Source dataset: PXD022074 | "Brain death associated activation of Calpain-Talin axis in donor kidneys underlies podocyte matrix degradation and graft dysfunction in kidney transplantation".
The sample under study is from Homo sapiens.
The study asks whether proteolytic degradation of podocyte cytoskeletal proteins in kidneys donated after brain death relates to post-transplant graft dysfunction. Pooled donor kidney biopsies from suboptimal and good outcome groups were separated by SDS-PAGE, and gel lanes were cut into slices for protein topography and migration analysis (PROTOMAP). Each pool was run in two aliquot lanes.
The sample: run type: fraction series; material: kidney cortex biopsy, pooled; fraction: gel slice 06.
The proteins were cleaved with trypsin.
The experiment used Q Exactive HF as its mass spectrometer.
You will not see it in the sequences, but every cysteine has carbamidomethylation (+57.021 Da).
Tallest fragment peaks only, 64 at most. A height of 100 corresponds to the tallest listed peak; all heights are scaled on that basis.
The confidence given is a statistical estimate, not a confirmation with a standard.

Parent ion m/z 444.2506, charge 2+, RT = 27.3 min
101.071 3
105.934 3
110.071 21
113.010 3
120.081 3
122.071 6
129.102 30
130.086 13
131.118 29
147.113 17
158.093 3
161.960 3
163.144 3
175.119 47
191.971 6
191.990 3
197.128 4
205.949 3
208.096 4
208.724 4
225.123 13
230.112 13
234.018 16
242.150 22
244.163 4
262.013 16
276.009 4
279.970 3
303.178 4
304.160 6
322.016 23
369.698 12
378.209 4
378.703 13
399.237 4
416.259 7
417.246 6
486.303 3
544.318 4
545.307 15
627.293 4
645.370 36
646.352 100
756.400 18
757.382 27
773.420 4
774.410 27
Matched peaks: 175.119 is y_1; 304.160 is y_2; 417.246 is y_3; 545.307 is y_4; 646.352 is y_5; 774.410 is y_6; 242.150 is b_2; 158.093 is y_1-NH3; 399.237 is y_3-H2O; 756.400 is y_6-H2O; 757.382 is y_6-NH3; 378.703 is y_6-H2O++; 225.123 is b_2-NH3; 230.112 is QT internal; 101.071 is Q immonium
Top hit: LQTQLER
How sure: 0.99
Also possible: none found
Formula: C37H66N12O13; Monoisotopic mass: 886.4872 Da; Precursor error: -0.7 ppm; Bonds covered: 6 of 6; Source protein: Protein Daple (CCDC88C, Q9P219); Protein's organism: Homo sapiens; Measured neutral mass: 886.487 Da